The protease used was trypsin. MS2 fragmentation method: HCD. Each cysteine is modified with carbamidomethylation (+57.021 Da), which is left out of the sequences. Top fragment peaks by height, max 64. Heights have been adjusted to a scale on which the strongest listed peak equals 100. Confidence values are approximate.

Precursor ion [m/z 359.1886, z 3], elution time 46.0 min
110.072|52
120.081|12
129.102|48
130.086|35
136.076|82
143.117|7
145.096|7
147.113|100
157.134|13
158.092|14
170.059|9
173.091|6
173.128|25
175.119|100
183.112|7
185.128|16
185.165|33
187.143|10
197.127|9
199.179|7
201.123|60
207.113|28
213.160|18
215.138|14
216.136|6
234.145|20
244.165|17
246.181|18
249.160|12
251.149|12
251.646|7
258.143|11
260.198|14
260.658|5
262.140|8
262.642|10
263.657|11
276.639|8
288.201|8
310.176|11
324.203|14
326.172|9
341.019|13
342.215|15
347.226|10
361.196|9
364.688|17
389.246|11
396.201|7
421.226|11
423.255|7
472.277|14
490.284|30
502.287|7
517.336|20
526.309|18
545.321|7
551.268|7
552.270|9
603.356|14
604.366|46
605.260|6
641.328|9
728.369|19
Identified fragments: 175.119 y1, 136.076 Imm-Y, 110.072 Imm-H, 207.113 a2, 728.369 y6, 526.309 y4, 364.688 y6(2+), 158.092 y1-NH3, 263.657 y4(2+), 421.226 y7(2+), 389.246 y3, 641.328 y5, 288.201 y2
Suggested sequence: AYLSDHTLR
ID confidence: 99%
Calculated monoisotopic mass: 1074.5458 Da
Matched intensity: 31%
Precursor neutral mass: 1074.544 Da